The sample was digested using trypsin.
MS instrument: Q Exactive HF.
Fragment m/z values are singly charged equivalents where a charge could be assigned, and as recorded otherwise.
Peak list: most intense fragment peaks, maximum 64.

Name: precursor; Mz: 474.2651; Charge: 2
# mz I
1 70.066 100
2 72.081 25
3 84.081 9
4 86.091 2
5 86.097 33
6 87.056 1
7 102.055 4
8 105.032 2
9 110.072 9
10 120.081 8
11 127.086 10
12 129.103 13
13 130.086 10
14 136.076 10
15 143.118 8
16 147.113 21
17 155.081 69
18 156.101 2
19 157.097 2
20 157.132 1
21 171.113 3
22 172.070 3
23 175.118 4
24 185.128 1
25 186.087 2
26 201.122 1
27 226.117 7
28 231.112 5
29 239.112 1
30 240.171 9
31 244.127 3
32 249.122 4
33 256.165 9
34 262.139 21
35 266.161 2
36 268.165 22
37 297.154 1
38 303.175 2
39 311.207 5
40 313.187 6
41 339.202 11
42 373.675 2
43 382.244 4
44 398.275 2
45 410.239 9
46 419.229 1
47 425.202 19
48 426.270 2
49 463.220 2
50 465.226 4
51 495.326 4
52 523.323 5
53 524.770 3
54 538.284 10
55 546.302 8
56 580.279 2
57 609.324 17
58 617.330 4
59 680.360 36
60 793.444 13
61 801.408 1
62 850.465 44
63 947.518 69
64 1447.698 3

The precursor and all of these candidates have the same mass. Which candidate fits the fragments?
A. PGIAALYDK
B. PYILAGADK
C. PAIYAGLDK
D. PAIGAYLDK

Result: A, PGIAALYDK.

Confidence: 99%
Ions assigned: 70.07 = imm P; 84.08 = imm K-17; 86.10 = imm L/I; 127.09 = a2; 129.10 = y1-18; 130.09 = y1-17; 136.08 = imm Y; 143.12 = internal GI-28; 147.11 = y1; 155.08 = b2; 157.13 = internal IA-28; 171.11 = internal GI; 185.13 = internal IA; 240.17 = a3; 244.13 = y2-18; 256.17 = internal IAA; 262.14 = y2; 268.17 = b3; 311.21 = a4; 313.19 = internal GIAA; 339.20 = b4; 382.24 = a5; 410.24 = b5; 419.23 = internal AALY; 425.20 = y3; 463.22 = internal ALYD; 495.33 = a6; 523.32 = b6; 538.28 = y4; 609.32 = y5; 680.36 = y6; 793.44 = y7; 801.41 = b8; 850.47 = y8; 947.52 = precursor